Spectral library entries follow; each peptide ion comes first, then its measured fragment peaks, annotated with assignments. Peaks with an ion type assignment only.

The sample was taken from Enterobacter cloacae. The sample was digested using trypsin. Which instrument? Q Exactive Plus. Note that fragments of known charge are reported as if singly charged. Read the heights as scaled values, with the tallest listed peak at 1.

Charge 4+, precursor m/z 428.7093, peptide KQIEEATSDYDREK
129.103 , 0.69 <y1-H2O>
130.086 , 0.10 <y1-NH3>
136.076 , 0.20 <immonium Y>
147.113 , 0.14 <y1>
239.151 , 0.11 <b2-H2O>
240.135 , 0.12 <b2-NH3>
257.162 , 0.13 <b2>
352.236 , 0.07 <b3-H2O>
353.221 , 0.08 <b3-NH3>
432.256 , 0.20 <y3>
481.280 , 0.07 <b4-H2O>
499.284 , 0.21 <b4>
533.743 , 0.11 <y9-H2O 2+>
542.753 , 0.15 <y9 2+>
547.286 , 0.22 <y4>
610.320 , 0.08 <b5-H2O>
628.333 , 0.32 <b5>
710.349 , 0.96 <y5>
825.377 , 0.90 <y6>
912.409 , 1.00 <y7>
995.450 , 0.11 <y8-H2O>
1013.458 , 0.76 <y8>
1195.526 , 0.13 <y10-H2O>
Probability: 99%

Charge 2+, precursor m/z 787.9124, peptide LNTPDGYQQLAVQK
129.103 , 0.04 <y1-H2O>
130.087 , 0.03 <y1-NH3>
136.076 , 0.02 <immonium Y>
147.113 , 0.06 <y1>
171.113 , 0.02 <internal-AV>
188.103 , 0.02 <internal-NT-CO>
200.140 , 0.03 <a2>
211.108 , 0.06 <b2-NH3>
213.087 , 0.04 <internal-PD>
216.098 , 0.06 <internal-NT>
228.135 , 0.39 <b2>
257.162 , 0.06 <y2-H2O>
258.145 , 0.10 <y2-NH3>
270.109 , 0.03 <internal-PDG>
275.172 , 0.11 <y2>
296.125 , 0.04 <internal-TPD-H2O>
311.171 , 0.02 <b3-H2O>
312.155 , 0.02 <b3-NH3>
314.136 , 0.01 <internal-TPD>
329.183 , 0.12 <b3>
374.241 , 0.10 <y3>
433.174 , 0.02 <internal-PDGY>
445.278 , 0.15 <y4>
558.363 , 0.08 <y5>
561.231 , 0.04 <internal-PDGYQ>
614.821 , 0.02 <y11-H2O 2+>
669.393 , 0.02 <y6-NH3>
686.421 , 0.08 <y6>
689.290 , 0.04 <internal-PDGYQQ>
797.457 , 0.05 <y7-NH3>
814.481 , 0.10 <y7>
977.543 , 0.05 <y8>
1034.564 , 0.20 <y9>
1149.592 , 0.13 <y10>
1183.572 , 0.01 <b11-H2O>
1228.631 , 0.02 <y11-H2O>
1229.626 , 0.03 <y11-NH3>
1246.645 , 1.00 <y11>
1329.682 , 0.13 <y12-H2O>
1347.693 , 0.24 <y12>
1443.721 , 0.05 <y13-H2O>
Probability: 99%